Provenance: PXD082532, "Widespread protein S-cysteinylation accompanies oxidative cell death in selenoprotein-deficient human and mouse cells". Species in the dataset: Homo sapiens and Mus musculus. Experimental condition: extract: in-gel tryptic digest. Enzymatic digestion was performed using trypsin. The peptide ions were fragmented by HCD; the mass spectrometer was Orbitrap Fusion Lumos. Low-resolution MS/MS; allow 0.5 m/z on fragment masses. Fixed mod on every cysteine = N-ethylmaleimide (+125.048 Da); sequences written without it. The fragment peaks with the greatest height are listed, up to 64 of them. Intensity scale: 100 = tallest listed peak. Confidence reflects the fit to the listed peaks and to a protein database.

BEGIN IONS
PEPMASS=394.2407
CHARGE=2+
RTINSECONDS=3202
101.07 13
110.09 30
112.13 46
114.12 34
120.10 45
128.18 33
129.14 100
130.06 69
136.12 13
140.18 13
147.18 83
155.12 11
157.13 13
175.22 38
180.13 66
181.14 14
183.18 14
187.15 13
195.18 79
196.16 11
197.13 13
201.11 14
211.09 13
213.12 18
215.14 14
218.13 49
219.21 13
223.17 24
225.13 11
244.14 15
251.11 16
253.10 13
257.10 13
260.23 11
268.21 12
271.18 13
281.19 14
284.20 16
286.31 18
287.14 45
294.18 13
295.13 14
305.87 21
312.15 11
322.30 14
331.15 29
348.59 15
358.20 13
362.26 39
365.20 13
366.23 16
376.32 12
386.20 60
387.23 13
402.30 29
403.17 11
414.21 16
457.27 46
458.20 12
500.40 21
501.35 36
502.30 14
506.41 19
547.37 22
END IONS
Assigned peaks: 147.18 y1 +K | 218.13 y2 +A | 331.15 y3 +L | 402.30 y4 +A | 501.35 y5 +V | 140.18 b1 +(+26.02)-L | 287.14 b2 +M(+15.99) | 386.20 b3 +V | 457.27 b4 +A | 129.14 y1-H2O | 201.11 y2-NH3 | 112.13 a1 | 358.20 a3 | 387.23 b3 iso1 | 458.20 b4 iso1 | 502.30 y5 iso1
Top candidate: (+26.02)-LM(+15.99)VALAK
Certainty: 90%
Calculated mass: 786.4673 Da | Explained intensity: 37% | Bonds covered: 6 of 6 | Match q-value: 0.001 | Observed mass: 786.467 Da | Order not fixed by the main ion series: none